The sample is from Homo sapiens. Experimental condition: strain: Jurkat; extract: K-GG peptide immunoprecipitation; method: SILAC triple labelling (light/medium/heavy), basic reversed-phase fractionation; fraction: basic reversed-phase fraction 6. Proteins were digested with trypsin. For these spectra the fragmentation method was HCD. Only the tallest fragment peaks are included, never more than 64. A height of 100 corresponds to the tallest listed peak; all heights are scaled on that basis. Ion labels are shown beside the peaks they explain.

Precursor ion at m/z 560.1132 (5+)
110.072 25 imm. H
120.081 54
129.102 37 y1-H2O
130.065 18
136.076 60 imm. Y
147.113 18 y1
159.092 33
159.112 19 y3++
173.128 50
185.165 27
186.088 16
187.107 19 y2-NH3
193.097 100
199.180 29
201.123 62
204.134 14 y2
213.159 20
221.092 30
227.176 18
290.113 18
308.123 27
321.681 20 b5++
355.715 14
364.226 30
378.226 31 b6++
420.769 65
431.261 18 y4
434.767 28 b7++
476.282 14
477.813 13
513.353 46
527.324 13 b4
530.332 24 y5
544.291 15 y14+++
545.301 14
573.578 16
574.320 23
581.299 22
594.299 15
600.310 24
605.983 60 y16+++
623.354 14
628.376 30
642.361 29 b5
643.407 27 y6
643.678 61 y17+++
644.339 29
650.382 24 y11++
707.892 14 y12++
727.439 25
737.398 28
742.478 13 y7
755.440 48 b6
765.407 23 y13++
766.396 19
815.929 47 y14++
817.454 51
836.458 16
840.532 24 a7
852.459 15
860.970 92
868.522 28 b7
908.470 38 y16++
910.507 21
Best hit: RKEIDLLLGQTDDTRYHVLVNLGK (firm)
Precursor error: +0.1 ppm; Share of listed intensity explained: 41%; Cleavages seen: 16 of 23; Protein match: U5 small nuclear ribonucleoprotein 200 kDa helicase (SNRNP200, O75643); Organism: Homo sapiens; Observed mass: 2795.530 Da